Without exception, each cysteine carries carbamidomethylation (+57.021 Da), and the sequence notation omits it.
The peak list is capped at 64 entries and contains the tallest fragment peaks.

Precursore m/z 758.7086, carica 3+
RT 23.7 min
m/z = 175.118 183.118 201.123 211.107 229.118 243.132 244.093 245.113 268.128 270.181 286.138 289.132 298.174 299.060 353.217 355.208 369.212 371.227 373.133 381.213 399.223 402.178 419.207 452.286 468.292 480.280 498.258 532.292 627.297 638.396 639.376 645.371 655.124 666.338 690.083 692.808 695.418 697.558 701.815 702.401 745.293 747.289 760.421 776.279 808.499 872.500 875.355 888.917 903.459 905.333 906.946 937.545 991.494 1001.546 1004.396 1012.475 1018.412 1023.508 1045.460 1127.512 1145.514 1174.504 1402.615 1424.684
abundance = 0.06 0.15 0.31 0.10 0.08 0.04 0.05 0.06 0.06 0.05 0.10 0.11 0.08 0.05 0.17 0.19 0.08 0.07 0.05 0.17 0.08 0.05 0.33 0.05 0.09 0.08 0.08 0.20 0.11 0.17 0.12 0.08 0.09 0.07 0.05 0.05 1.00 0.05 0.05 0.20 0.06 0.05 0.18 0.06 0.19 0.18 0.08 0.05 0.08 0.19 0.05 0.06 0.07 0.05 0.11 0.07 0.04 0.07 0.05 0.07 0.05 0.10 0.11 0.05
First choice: EVGLVCKN(+0.98)EDQEIGGIIPM(+15.99)R
Confidence: probable, 95%
Elemental formula: C95H160N26O34S2
Monoisotopic mass: 2273.1032 Da
Precursor error: +0.4 ppm
Backbone bonds with an ion: 12 of 19
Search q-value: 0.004
Species: Mus musculus
Precursor neutral mass: 2273.104 Da
Stretches of unproven order: E1-V2, C6-D10, I13-G14, P18-M19
Explained peaks: 175.118 y1, 201.123 a2, 211.107 b2-H2O, 229.118 b2, 268.128 b3-H2O, 270.181 VGL internal, 286.138 b3, 355.208 y3-CH4SO, 371.227 a4, 373.133 EDQ internal, 381.213 b4-H2O, 399.223 b4, 402.178 y3-NH3, 419.207 y3, 468.292 y4-CH4SO, 480.280 b5-H2O, 532.292 y4, 638.396 y6-CH4SO, 645.371 y5, 692.808 b12-H2O^2, 695.418 y7-CH4SO, 701.815 b12^2, 702.401 y6, 808.499 y8-CH4SO, 872.500 y8, 888.917 y15^2, 937.545 y9-CH4SO, 1001.546 y9, 1012.475 b9-H2O, 1023.508 y18^2, 1127.512 b10-H2O, 1145.514 b10, 1402.615 b12

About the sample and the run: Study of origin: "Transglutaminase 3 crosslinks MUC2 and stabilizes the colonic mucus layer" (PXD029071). Species: Mus musculus. Sample conditions: strain: C57BL/6N; material: colonic mucus, MUC2 gel band; genotype: wild type. The enzyme used for digestion was trypsin. Which instrument? Q Exactive HF.